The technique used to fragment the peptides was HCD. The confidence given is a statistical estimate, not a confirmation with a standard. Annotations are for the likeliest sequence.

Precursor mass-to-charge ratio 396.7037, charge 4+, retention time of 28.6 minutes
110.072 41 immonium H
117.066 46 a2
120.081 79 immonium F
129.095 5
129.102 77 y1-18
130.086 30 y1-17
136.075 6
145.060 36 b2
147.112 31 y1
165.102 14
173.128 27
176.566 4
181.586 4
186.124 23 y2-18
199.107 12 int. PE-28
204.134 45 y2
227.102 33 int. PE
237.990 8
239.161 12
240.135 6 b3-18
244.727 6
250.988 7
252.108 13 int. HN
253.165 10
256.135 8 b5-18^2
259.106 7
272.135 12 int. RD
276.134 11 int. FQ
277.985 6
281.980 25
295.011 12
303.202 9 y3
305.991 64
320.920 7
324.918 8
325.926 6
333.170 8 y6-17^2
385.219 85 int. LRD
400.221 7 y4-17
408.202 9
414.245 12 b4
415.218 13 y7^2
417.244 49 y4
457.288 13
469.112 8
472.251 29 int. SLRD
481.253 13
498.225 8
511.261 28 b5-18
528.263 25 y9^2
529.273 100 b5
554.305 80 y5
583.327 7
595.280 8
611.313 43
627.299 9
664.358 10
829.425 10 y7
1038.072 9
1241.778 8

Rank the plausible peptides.
GSLRDPEFQHNVGK
Reliability: secure